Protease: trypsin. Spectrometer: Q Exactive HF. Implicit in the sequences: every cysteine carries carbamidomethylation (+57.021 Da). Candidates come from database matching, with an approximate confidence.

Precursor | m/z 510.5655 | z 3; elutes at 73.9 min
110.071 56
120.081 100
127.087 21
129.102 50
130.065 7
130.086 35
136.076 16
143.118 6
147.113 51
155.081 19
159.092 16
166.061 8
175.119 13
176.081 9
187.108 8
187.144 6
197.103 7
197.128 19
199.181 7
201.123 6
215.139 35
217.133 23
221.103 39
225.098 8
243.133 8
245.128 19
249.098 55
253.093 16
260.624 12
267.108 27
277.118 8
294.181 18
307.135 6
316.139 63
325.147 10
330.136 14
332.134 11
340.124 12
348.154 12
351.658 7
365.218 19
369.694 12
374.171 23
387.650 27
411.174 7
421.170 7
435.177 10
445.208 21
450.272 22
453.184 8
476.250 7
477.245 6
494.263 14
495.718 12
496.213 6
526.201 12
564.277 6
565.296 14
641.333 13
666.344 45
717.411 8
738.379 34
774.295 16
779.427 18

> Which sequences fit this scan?
EHWSHDPFEAFK
Reliability: high

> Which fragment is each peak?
[(147.113, "y1"), (294.181, "y2"), (365.218, "y3"), (494.263, "y4"), (641.333, "y5"), (738.379, "y6"), (369.694, "y6++"), (267.108, "b2"), (453.184, "b3"), (129.102, "y1-H2O"), (130.086, "y1-NH3"), (476.250, "y4-H2O"), (249.098, "b2-H2O"), (435.177, "b3-H2O"), (330.136, "b5-H2O++"), (774.295, "b6-H2O"), (387.650, "b6-H2O++"), (197.103, "int SH-CO"), (217.133, "int PF-CO"), (225.098, "int SH"), (245.128, "int PF"), (253.093, "int HD"), (277.118, "int FE"), (340.124, "int SHD"), (348.154, "int FEA"), (374.171, "int PFE"), (411.174, "int HWS"), (445.208, "int PFEA"), (526.201, "int WSHD"), (110.071, "imm H"), (120.081, "imm F"), (159.092, "imm W")]

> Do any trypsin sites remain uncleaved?
No site was missed.

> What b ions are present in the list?
b2 and b3.

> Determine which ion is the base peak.
mz=120.081; ion=imm F; description=the immonium ion of phenylalanine